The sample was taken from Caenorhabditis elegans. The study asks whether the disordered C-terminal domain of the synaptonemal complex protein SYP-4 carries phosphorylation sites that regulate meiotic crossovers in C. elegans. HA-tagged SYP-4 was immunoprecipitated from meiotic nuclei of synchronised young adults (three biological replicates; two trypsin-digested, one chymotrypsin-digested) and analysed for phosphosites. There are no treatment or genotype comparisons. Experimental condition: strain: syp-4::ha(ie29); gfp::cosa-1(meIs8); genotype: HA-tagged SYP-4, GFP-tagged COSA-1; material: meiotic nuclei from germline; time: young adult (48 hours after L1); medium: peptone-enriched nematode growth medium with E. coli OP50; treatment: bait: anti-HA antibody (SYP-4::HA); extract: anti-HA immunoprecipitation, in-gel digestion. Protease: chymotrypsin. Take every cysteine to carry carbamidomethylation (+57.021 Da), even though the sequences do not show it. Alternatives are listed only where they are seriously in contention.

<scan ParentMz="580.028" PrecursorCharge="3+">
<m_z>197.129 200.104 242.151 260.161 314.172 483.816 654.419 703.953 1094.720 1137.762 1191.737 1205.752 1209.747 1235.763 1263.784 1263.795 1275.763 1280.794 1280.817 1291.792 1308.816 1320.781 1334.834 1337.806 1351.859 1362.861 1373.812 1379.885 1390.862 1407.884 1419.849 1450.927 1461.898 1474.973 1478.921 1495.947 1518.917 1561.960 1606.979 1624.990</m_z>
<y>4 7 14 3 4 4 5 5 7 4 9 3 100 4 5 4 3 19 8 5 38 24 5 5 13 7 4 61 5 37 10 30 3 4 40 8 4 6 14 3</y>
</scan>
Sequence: RLIVRITNKDVVAQL
Confidence in the match: 0.99
Elemental formula: C77H140N24O21
Calculated mass: 1737.0625 Da
Matched intensity: 73%
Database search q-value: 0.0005
Measured neutral mass: 1737.062 Da
Stretches of unproven order: R1-N8
Peaks accounted for:
mz,ion
1209.747,b10
1379.885,a12
1478.921,b13
1308.816,b11
1407.884,b12
1450.927,a13
242.151,y2-H2O
1606.979,b14
1191.737,b10-H2O
1280.817,a11
200.104,int AQ
1094.720,b9
1291.792,b11-NH3
1337.806,y12-H2O
1390.862,b12-NH3
314.172,y3-NH3
483.816,b8++
1461.898,b13-NH3
260.161,y2